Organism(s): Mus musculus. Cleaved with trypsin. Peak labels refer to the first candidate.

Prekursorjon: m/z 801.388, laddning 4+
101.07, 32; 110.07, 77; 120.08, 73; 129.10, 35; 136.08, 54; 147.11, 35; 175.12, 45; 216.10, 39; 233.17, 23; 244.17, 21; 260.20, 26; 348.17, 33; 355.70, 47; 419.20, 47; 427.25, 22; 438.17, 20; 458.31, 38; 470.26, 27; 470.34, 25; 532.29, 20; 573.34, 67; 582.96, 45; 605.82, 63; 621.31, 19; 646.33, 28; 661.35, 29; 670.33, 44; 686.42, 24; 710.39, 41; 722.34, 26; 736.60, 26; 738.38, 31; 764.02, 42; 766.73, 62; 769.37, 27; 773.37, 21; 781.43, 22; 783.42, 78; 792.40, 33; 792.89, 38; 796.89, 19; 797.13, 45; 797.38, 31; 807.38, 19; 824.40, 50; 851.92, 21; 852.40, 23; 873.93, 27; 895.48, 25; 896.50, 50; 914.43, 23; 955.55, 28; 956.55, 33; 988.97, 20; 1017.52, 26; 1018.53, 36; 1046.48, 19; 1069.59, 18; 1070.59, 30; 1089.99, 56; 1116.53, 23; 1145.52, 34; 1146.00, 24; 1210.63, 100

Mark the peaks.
{"101.07": "imm. Q", "110.07": "imm. H", "120.08": "imm. F", "175.12": "y1", "216.10": "internal SQ", "233.17": "a2", "355.70": "y6 2+", "438.17": "internal GDHQ", "458.31": "y4", "573.34": "y5", "582.96": "y16 3+", "605.82": "y11 2+", "621.31": "y17 3+", "670.33": "b6", "710.39": "y6", "738.38": "y13 2+", "769.37": "b14-H2O 2+", "781.43": "y7", "783.42": "b7", "796.89": "precursor-H2O 4+", "797.13": "precursor-NH3 4+", "797.38": "precursor-NH3 4+ M+1", "807.38": "y22 3+", "824.40": "y15 2+", "873.93": "y16 2+", "895.48": "y8", "896.50": "b8", "988.97": "y18 2+", "1046.48": "y19 2+", "1089.99": "y20 2+", "1145.52": "b21-H2O 2+", "1210.63": "y11"}

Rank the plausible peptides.
LFGHSQLLQSDDDVGDHQPFANAHDVLAR
Conf.: 99%